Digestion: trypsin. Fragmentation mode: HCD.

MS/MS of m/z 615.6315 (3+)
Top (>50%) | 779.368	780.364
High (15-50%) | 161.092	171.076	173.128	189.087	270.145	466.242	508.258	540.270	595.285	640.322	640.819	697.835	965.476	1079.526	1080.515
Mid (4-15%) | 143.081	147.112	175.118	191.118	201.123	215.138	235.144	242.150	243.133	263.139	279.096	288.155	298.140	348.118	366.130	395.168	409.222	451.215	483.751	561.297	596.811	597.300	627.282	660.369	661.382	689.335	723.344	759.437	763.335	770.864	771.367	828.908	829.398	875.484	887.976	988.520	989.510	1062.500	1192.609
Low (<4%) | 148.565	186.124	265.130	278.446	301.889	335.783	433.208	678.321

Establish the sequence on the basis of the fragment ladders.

Converting the precursor at m/z 615.6315 (3+) to neutral mass gives 1843.873 Da.

The y series is read from the C-terminus and starts from water plus a proton (19.018):
y1 175.118: +156.100 = R
y3 409.222: +234.104 = a gap, perhaps A + Y, or F + S, or H + P
y4 466.242: +57.020 = G
y5 595.285: +129.043 = E
y6 723.344: +128.059 = Q
y7 780.364: +57.020 = G
y8 965.476: +185.112 = K(+57.02)
y9 1079.526: +114.050 = N
y10 1192.609: +113.083 = L/I
From the last y ion to the whole peptide (MH+): 652.27 = an open gap

Stepping through the b ions from the N-terminus, beginning from a proton (1.007):
b2 189.087: +188.080 = a gap, perhaps G + M, or S + T
b3 288.155: +99.068 = V
b4 451.215: +163.060 = Y

The complement of y 1192.609 lies 202.06 from b 451.215: a gap, perhaps A + M, or D + S

These steps get as far as (188.080 Da)VY(202.06 Da)LNK(cam)GQEG(234.104 Da)R, leaving the gaps open. L = Leu or Ile.

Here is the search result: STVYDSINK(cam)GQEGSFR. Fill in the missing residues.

The gap of 188.080 is ST, calculated 188.080.
The gap of 202.06 is DS, calculated 202.059.
The gap of 234.104 is SF, calculated 234.100.
Its calculated mass is 1843.870 Da, and the precursor gives 1843.873.

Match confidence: 90%
Identified fragments: 161.092 = a2+ | 171.076 = b2-H2O+ | 173.128 = TV-CO internal | 175.118 = y1+ | 189.087 = b2+ | 201.123 = TV internal | 235.144 = VY-CO internal | 263.139 = VY internal | 270.145 = b3-H2O+ | 279.096 = YD internal | 288.155 = b3+ | 348.118 = YDS-H2O internal | 366.130 = YDS internal | 409.222 = y3+ | 433.208 = b4-H2O+ | 451.215 = b4+ | 466.242 = y4+ | 540.270 = y9++ | 595.285 = y5+ | 596.811 = y10++ | 640.322 = y11++ | 640.819 = y11++ iso1 | 689.335 = y12-NH3++ | 697.835 = y12++ | 723.344 = y6+ | 763.335 = y7-NH3+ | 770.864 = y13-NH3++ | 771.367 = y13-NH3++ iso1 | 779.368 = y13++ | 780.364 = y7+ | 828.908 = y14++ | 965.476 = y8+ | 1062.500 = y9-NH3+ | 1079.526 = y9+ | 1192.609 = y10+